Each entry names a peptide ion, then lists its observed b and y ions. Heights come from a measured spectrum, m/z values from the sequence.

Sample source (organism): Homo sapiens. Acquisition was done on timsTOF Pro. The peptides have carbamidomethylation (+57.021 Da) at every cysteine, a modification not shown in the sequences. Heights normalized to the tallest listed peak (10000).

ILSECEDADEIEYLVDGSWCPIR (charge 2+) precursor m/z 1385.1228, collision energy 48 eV
• [227.175,7856] (b2)
• [385.256,4880] (y3)
• [443.250,4880] (b4)
• [545.286,3928] (y4)
• [731.366,5117] (y5)
• [732.323,8569] (b6)
• [818.398,1190] (y6)
• [847.350,4761] (b7)
• [875.419,5596] (y7)
• [918.387,3691] (b8)
• [990.446,10000] (y8)
• [1033.414,2856] (b9)
• [1089.515,1190] (y9)
• [1162.457,3452] (b10)
• [1202.599,4048] (y10)
• [1275.541,1428] (b11)
• [1365.662,1428] (y11)
• [1494.705,4880] (y12)

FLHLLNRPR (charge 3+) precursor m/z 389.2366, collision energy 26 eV
• [271.662,10000] (y4^2)
• [272.172,5122] (y2)
• [384.746,6196] (y6^2)
• [398.219,5620] (b3)
• [453.275,8267] (y7^2)
• [496.295,3306] (b8^2)
• [509.817,6860] (y8^2)
• [542.316,4629] (y4)
• [624.387,7603] (b5)
• [655.400,7271] (y5)
• [768.484,4546] (y6)

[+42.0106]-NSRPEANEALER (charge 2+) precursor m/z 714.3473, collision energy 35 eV
• [400.194,2930] (b3)
• [488.283,6362] (y4)
• [497.247,3030] (b4)
• [617.325,3030] (y5)
• [626.289,10000] (b5)
• [731.368,4141] (y6)
• [802.405,2627] (y7)
• [811.369,3535] (b7)
• [931.448,5757] (y8)
• [940.412,8887] (b8)
• [1011.449,4243] (b9)
• [1028.501,4041] (y9)
• [1124.533,1111] (b10)
• [1253.576,2524] (b11)
• [1271.634,5962] (y11)